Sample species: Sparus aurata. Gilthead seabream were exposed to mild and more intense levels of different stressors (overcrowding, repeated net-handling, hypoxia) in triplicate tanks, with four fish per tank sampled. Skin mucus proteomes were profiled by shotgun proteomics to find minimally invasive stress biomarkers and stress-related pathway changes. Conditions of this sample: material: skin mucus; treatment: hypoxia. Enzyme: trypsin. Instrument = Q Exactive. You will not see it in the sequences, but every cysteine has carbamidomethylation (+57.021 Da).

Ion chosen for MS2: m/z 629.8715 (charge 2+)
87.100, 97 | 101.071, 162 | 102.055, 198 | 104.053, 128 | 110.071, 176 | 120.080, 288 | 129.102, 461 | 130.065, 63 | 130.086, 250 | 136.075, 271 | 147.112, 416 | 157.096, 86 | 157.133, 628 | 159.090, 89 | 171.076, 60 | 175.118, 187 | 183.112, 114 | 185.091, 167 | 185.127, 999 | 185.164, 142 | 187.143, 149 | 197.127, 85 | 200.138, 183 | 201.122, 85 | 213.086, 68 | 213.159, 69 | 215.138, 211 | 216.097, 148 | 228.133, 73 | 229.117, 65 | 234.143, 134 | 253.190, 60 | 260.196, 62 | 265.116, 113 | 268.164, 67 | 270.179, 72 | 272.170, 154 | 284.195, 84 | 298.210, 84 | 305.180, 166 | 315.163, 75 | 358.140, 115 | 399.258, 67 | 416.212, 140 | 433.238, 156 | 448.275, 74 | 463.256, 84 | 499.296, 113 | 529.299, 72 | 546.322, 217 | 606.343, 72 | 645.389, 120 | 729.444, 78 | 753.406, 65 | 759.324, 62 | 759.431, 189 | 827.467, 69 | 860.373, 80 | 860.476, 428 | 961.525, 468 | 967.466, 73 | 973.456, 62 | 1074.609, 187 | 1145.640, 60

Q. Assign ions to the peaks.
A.
| m/z | ion |
|---|---|
| 185.13 | b2 |
| 157.13 | a2 |
| 961.53 | y9 |
| 129.10 | y1-H2O |
| 860.48 | y8 |
| 147.11 | y1 |
| 130.09 | y1-NH3 |
| 546.32 | y5 |
| 215.14 | internal LT |
| 759.43 | y7 |
| 1074.61 | y10 |
| 200.14 | y2-H2O |
| 305.18 | y3 |
| 101.07 | Q immonium |
| 433.24 | y4 |
| 187.14 | internal LT-CO |
| 216.10 | internal TN |
| 185.16 | internal VL-CO |
| 416.21 | y4-NH3 |
| 645.39 | y6 |
| 201.12 | y2-NH3 |
| 197.13 | internal LT-H2O |
| 298.21 | b3 |
| 315.16 | internal TNV |
| 529.30 | y5-NH3 |
| 213.16 | internal VL |
| 399.26 | b4 |
| 1145.64 | y11 |

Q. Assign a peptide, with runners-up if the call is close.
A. LALTTNVLQSAK (99%)

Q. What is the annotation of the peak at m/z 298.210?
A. The peak at m/z 298.210 is b3: the first 3 residues (LAL), charge 1+.